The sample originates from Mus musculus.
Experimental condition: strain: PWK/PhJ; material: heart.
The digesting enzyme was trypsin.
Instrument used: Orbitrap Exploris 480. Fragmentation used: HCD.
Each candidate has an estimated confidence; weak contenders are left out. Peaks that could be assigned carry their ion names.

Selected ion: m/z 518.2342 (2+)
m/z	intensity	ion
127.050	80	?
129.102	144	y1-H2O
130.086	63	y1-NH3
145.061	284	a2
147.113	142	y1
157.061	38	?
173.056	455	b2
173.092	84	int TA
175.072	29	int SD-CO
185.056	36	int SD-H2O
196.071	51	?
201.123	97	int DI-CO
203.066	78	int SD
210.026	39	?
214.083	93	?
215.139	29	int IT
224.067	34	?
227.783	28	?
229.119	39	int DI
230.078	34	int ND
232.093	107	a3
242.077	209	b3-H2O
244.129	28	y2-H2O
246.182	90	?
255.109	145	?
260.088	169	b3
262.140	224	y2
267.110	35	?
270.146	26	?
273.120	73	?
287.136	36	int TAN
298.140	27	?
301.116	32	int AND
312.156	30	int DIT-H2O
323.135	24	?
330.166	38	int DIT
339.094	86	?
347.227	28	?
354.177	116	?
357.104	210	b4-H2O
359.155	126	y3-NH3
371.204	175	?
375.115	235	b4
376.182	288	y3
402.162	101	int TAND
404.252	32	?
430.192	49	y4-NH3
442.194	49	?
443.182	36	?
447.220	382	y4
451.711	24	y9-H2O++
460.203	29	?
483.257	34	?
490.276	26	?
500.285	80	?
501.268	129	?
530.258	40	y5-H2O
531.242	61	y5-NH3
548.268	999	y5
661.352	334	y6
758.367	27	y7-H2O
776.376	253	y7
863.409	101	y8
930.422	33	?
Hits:
- DGSDITANDK (prob. 99%)
Calculated mass: 1034.4516 Da
Precursor mass error: +2.1 ppm
Intensity explained: 77%
Bonds covered: 8 of 9